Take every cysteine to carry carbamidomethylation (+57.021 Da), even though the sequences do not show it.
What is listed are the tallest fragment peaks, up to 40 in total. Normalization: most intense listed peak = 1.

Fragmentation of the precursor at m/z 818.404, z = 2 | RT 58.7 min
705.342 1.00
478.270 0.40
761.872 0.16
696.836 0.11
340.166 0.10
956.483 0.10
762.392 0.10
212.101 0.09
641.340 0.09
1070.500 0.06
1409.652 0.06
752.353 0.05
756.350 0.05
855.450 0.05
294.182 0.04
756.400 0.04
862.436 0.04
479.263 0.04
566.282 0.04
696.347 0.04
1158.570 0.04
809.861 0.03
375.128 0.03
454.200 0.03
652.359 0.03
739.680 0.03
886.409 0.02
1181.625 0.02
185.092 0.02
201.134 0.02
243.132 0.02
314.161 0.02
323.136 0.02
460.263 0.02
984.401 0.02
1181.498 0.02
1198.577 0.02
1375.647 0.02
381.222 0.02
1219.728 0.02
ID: [+42.0106]-ALPNQNTVDYPSFK
How sure: 99%
PTMs: acetylation on the N-terminus
Monoisotopic mass: 1634.7940 Da
Matched intensity: 70%
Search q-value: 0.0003
Peaks accounted for:
internal PS: 185.092
y2: 294.182
y4-H2O: 460.263
y4: 478.270
y5: 641.340
y12-H2O²⁺: 696.347
y12-NH3²⁺: 696.836
y12²⁺: 705.342
y6: 756.350
y13²⁺: 761.872
b8-H2O: 862.436
y8: 956.483
y9: 1070.500
y10: 1198.577
y12: 1409.652

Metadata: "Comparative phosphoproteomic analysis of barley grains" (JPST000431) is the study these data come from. Sample conditions: organism: Hordeum vulgare; material: seed embryo; extract: phosphopeptide enrichment (HAMMOC). Protease: trypsin. Data were collected on TripleTOF 5600.